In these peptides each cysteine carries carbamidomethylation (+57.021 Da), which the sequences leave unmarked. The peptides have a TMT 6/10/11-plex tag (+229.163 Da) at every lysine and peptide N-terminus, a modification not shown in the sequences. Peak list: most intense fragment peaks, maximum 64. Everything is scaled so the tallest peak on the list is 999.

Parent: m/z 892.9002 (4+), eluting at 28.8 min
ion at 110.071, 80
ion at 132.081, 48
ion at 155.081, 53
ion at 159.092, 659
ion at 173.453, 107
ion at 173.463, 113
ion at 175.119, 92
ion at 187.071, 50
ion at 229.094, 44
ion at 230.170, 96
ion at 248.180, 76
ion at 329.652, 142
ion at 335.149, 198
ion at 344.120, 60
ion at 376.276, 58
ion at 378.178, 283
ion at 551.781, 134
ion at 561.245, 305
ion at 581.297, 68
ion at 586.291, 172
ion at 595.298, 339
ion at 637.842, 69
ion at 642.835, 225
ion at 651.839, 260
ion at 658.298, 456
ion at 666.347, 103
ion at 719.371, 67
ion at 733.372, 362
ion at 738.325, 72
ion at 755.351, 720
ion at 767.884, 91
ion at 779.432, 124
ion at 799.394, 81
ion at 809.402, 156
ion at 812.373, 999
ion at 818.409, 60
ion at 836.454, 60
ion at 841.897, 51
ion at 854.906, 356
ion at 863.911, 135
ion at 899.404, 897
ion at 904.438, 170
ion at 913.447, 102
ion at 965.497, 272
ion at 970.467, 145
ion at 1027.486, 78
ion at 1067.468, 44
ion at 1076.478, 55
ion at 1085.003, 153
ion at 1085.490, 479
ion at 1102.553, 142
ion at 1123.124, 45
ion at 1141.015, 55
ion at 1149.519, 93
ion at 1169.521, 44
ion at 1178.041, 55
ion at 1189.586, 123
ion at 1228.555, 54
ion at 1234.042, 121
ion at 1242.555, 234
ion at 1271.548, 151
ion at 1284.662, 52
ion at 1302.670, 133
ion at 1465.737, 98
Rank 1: GFTMIGEHSIYCTVNNDEGEWSGPPPECR
Match confidence: 99%
PTMs: only the fixed ones
Error: +0.6 ppm
Protein match: Complement decay-accelerating factor (CD55, P08174)
Location: 256-284
Residues the ladder does not order: G1-M4, C12-T13, P26-E27
Peak annotations:
immonium H	110.07
GP internal	155.08
immonium W	159.09
y1	175.12
GE internal	187.07
NN internal	229.09
tag ion	230.17
y5^2	329.65
y2	335.15
NND internal	344.12
y6^2	378.18
b8^2	551.78
y4	561.25
b9-H2O^2	586.29
b9^2	595.30
b10-H2O^2	642.84
b10^2	651.84
y5	658.30
b4	666.35
b11^2	733.37
y6-NH3	738.33
y6	755.35
b5	779.43
y7	812.37
b6	836.45
b13-H2O^2	854.91
b13^2	863.91
y8	899.40
b14-H2O^2	904.44
b14^2	913.45
b7	965.50
b15^2	970.47
b16^2	1027.49
y9-H2O	1067.47
b17-NH3^2	1076.48
b17^2	1085.00
y9	1085.49
b8	1102.55
b18-NH3^2	1141.02
b18^2	1149.52
b19-NH3^2	1169.52
b19^2	1178.04
b9	1189.59
b20^2	1242.56
y11	1271.55
b10-H2O	1284.66
b10	1302.67
b11	1465.74

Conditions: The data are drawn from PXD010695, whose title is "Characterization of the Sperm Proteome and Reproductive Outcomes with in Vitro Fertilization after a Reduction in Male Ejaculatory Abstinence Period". The sample was obtained from Homo sapiens. Sample conditions: material: sperm from semen; clinical group: normal. enzyme=trypsin. Spectra from Orbitrap Fusion, fragmentation method HCD.